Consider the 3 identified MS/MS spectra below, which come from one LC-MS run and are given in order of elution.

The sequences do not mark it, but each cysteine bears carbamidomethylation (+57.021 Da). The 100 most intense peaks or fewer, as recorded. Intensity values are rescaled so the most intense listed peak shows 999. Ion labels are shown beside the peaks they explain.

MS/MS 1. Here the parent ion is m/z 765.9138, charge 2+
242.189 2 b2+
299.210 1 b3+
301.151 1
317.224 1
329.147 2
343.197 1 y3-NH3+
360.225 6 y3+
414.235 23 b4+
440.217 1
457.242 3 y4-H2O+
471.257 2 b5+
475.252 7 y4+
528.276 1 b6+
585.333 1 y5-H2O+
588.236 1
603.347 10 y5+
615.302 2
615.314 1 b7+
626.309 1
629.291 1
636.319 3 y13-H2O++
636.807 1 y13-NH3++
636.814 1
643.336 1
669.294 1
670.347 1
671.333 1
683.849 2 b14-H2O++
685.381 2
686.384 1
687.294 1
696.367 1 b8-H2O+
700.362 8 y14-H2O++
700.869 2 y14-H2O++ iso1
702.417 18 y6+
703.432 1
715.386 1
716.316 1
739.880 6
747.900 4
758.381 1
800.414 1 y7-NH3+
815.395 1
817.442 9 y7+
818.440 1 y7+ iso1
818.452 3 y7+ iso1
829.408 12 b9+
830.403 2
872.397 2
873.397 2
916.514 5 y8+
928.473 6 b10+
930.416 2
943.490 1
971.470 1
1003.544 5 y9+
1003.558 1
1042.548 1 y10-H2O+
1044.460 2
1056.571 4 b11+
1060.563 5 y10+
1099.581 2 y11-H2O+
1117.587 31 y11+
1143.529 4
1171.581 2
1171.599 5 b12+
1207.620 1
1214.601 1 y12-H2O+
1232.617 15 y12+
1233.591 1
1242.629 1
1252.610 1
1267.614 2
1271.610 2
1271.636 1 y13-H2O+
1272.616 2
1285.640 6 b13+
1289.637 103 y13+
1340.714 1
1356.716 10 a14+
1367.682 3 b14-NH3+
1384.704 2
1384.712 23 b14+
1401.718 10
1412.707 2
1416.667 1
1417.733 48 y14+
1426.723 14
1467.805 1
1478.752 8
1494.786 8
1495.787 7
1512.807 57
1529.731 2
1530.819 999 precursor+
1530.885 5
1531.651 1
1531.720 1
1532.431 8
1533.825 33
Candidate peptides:
1. LKGN[+0.9840]GGSVDVKDNVK [0.90]
Mods: deamidation on N4 | Explained intensity: 86%

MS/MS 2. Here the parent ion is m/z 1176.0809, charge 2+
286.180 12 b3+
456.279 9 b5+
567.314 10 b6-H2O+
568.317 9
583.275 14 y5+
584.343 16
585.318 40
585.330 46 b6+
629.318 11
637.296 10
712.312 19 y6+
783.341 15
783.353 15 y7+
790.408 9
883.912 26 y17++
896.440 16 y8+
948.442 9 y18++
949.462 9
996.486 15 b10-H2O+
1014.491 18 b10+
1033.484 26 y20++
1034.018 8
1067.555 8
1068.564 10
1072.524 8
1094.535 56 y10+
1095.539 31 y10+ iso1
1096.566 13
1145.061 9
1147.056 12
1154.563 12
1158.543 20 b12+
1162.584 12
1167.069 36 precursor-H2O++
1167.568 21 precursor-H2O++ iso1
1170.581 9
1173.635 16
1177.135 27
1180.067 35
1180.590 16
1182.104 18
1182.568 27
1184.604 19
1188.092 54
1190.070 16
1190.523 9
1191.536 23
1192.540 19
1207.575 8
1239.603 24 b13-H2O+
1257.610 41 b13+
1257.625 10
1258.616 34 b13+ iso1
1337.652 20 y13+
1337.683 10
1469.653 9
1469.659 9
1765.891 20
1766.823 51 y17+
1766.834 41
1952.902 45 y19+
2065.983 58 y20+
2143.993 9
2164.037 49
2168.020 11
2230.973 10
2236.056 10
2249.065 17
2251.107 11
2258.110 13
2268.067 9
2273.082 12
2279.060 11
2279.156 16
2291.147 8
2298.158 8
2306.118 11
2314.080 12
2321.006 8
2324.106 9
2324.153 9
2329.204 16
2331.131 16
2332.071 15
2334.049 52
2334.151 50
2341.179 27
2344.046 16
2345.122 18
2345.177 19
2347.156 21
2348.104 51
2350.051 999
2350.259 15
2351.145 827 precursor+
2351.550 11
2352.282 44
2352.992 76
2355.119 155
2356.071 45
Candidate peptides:
1. SVVLGQ[+0.9840]PNSMGSVPTLAESYDAK [0.90]
Mods: deamidation on Q6 | Explained intensity: 38%

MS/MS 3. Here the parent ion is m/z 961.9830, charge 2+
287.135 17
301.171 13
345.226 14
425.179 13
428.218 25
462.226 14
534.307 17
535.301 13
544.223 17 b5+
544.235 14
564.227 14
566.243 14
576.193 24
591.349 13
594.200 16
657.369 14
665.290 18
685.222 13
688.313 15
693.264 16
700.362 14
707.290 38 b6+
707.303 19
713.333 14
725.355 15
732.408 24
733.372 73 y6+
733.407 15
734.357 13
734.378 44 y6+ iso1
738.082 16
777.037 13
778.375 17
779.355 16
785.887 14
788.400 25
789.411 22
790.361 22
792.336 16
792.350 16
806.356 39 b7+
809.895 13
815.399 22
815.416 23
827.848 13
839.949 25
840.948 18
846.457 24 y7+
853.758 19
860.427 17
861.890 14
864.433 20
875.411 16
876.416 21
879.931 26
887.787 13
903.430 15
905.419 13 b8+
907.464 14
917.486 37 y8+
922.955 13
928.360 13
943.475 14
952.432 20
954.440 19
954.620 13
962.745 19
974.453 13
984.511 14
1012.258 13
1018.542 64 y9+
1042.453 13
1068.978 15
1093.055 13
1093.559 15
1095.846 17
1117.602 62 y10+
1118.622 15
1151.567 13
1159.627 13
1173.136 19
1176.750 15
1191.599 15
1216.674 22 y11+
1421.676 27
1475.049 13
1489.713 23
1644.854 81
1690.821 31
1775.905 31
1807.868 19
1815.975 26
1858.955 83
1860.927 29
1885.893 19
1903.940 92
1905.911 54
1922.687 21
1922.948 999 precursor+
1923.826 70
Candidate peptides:
1. IEGDQ[+0.9840]YVVTAINETLEK [0.85]
2. another sequence or form [0.15]
Mods: deamidation on Q5 | Explained intensity: 44%

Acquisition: Organism of origin: Chryseobacterium nematophagum. The sample: material: culture supernatant (secreted proteins); time: overnight culture; extract: TCA precipitation. Digestion of the proteins employed trypsin. These spectra were measured on timsTOF HT.